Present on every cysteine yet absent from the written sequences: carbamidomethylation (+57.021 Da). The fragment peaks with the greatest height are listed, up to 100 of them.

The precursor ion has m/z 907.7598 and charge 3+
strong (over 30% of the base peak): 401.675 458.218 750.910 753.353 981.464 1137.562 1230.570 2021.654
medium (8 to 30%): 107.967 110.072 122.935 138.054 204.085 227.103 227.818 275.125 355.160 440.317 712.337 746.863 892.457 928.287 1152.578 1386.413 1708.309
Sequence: HHQGPMNLLSDPEQGVEVTGQYER (confidence 90%)
Modifications: none
Chemical formula: C115H177N35O40S
Calculated mass: 2720.2613 Da
Mass error: -1.4 ppm
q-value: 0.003
Fragment annotation:
981.464,y8
458.218,b8^2
1230.570,b11
1137.562,y10
753.353,y6
401.675,b7^2
227.103,internal-PE
110.072,imm. H
355.160,internal-PEQ
275.125,b2

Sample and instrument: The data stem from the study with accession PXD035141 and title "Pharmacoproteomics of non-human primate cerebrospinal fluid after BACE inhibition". The sample was taken from Macaca mulatta. Sample conditions: material: cerebrospinal fluid. Proteins were cut into peptides with trypsin. The peptide ions were fragmented by HCD; the mass spectrometer was Q Exactive.